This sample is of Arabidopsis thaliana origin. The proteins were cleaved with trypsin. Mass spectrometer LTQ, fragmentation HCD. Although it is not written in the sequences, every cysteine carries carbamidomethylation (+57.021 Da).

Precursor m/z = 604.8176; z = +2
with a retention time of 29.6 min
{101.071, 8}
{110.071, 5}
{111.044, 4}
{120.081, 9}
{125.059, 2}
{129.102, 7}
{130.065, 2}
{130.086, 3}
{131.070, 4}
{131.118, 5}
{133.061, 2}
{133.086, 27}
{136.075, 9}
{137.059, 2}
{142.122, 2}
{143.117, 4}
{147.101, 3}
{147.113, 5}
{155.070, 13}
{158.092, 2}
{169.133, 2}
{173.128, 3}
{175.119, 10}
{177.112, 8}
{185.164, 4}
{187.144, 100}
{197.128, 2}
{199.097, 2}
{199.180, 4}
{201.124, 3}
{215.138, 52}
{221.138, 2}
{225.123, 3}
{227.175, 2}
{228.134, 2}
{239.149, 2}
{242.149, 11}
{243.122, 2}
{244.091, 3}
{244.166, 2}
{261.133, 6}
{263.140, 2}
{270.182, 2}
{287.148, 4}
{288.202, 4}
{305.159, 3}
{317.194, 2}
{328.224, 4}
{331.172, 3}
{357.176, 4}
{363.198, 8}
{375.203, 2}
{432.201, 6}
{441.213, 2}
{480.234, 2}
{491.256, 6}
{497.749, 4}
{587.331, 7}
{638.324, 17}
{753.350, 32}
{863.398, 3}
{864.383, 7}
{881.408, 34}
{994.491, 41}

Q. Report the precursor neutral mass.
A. By the relation M = (m/z − 1.00728) × 2, M is 1207.621 Da.

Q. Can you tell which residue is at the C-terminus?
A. Arginine [R].

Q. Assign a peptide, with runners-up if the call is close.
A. TIIQDFQSTR [very strong, 99%]

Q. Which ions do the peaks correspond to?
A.
* 175.119 = y1
* 363.198 = y3
* 491.256 = y4
* 638.324 = y5
* 753.350 = y6
* 881.408 = y7
* 441.213 = y7 2+
* 994.491 = y8
* 497.749 = y8 2+
* 215.138 = b2
* 328.224 = b3
* 158.092 = y1-NH3
* 863.398 = y7-H2O
* 864.383 = y7-NH3
* 432.201 = y7-H2O 2+
* 197.128 = b2-H2O
* 187.144 = a2
* 199.180 = int. II-CO
* 227.175 = int. II
* 242.149 = int. IQ
* 244.091 = int. QD
* 357.176 = int. IQD
* 101.071 = immonium Q
* 120.081 = immonium F

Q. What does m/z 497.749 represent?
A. Identity of m/z 497.749: y8 2+ - the last 8 residues (IQDFQSTR), charge 2+.